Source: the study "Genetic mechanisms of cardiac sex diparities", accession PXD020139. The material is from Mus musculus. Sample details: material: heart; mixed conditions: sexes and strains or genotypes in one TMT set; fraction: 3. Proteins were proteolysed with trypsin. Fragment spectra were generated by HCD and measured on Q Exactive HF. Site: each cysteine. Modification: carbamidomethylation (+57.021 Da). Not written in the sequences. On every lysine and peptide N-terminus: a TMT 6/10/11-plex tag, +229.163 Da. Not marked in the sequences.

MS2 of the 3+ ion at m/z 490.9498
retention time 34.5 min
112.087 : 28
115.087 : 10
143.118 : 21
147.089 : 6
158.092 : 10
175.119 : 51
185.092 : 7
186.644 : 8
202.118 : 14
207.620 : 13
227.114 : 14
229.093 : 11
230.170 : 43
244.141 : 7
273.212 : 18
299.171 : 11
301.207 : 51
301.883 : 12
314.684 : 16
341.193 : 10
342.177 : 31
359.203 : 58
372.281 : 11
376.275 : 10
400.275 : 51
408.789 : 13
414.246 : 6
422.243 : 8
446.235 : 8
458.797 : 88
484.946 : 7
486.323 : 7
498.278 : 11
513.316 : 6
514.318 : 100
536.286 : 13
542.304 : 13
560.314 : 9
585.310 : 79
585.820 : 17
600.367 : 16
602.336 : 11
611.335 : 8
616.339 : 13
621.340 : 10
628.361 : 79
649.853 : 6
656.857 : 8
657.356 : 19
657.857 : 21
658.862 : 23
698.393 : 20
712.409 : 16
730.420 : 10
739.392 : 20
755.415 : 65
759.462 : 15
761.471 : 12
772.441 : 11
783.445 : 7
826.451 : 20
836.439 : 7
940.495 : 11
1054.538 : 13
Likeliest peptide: AVNNAGISRPSR (99%)
Molecular formula: C58[13C]4H108N21[15N]O19 | Calculated monoisotopic mass: 1469.8266 Da | Precursor mass error: +0.7 ppm | Cleavages seen: 8 of 11 | Source protein: Myomesin 2 (Myom2, Q14BI5) | Organism: Mus musculus | Residues the ladder does not order: G6-I7, S8-R9, P10-S11
Fragment ions: y1+ (175.119); y3+ (359.203); y5+ (602.336); y7+ (772.441); y8++ (422.243); y10++ (536.286); y11++ (585.820); b1+ (301.207); b2+ (400.275); b3+ (514.318); b4+ (628.361); y1-NH3+ (158.092); y2-H2O+ (244.141); y3-H2O+ (341.193); y3-NH3+ (342.177); y4-NH3+ (498.278); y5-NH3+ (585.310); y6-NH3+ (698.393); y7-NH3+ (755.415); y8-NH3+ (826.451); y9-NH3+ (940.495); y10-NH3+ (1054.538); b4-NH3+ (611.335); b6-NH3+ (739.392); a1+ (273.212); a2+ (372.281); a3+ (486.323); a4+ (600.367); p-H2O+++ (484.946); internal-PS (185.092); internal-NN (229.093); internal-GISR (414.246); imm. R-NH3 (112.087); intact tag (230.170)